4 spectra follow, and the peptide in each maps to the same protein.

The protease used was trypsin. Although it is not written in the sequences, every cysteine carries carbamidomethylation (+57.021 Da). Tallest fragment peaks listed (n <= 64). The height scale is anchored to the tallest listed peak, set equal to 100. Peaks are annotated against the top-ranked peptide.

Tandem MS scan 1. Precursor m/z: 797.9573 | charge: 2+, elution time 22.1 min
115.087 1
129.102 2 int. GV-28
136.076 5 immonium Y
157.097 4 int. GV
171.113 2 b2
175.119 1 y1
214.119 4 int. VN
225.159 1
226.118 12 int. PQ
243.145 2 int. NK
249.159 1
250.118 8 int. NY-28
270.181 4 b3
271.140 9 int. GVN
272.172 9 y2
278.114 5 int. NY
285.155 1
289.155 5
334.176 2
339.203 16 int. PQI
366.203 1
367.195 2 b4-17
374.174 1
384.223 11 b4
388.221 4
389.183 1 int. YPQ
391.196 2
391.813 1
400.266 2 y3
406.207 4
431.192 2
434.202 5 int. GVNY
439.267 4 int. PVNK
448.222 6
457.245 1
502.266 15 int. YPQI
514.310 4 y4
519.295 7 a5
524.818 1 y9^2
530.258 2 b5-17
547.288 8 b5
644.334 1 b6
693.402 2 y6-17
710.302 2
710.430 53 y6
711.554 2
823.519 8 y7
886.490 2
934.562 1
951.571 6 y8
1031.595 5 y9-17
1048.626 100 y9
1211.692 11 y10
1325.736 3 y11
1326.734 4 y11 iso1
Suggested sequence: LGVNYPQIPVNKPR
Estimated probability: 99%
Competing matches: n/a

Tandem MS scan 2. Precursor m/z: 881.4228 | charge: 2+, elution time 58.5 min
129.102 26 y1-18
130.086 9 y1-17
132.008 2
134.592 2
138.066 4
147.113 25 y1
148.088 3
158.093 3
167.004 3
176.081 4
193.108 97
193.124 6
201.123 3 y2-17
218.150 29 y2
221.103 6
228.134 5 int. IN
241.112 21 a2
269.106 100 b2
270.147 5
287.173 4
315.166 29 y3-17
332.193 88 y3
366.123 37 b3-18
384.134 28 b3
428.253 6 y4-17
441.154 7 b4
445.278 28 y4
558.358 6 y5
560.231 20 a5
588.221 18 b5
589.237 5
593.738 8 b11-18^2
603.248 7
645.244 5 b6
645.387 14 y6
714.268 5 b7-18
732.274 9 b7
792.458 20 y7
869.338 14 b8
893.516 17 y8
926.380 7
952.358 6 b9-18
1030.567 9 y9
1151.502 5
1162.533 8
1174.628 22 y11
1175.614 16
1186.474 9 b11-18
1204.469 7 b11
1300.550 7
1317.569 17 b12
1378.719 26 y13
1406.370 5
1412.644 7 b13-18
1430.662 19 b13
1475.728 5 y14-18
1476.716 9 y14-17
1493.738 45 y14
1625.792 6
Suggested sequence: HMDGFGSHTFSLINAK
Estimated probability: 99%
Competing matches: n/a

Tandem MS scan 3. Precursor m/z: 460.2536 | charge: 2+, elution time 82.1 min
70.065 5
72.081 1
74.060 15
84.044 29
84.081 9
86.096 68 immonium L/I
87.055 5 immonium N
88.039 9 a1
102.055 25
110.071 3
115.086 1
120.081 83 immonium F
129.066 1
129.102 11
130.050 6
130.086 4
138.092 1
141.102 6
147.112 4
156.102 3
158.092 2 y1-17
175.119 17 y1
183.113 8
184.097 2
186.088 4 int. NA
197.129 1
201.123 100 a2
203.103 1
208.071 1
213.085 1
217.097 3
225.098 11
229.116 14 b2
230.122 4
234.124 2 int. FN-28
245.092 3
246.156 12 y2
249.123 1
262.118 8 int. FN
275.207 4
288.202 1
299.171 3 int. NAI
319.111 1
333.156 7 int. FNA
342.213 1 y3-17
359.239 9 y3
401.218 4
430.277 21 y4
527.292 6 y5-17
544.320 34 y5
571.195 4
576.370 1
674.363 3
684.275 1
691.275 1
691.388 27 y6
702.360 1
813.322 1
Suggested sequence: DLFNAIAR
Estimated probability: 99%
Competing matches: n/a

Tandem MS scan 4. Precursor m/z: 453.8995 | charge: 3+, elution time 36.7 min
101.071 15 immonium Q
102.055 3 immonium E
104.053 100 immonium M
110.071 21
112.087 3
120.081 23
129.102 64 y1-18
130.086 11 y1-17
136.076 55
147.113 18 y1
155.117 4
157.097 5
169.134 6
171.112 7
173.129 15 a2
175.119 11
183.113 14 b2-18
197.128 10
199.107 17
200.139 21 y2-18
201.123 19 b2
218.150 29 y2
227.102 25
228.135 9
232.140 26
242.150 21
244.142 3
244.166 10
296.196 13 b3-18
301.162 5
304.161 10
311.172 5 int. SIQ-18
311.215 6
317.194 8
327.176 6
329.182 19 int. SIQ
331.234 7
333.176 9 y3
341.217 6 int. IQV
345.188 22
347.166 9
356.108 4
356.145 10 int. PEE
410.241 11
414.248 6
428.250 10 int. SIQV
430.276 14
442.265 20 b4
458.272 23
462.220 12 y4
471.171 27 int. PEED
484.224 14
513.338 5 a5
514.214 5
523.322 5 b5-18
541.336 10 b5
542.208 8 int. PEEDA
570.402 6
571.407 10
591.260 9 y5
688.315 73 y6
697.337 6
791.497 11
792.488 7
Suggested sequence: LSIQVMPEEDAK
Estimated probability: 99%
Competing matches: n/a

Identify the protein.
Catalase (katA, P77872, Helicobacter pylori).

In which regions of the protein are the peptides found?
HMDGFGSHTFSLINAK (192-207), DLFNAIAR (245-252), LSIQVMPEEDAK (260-271), LGVNYPQIPVNKPR (347-360).

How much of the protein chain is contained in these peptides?
Coverage by residue: 50 of 505 (10%).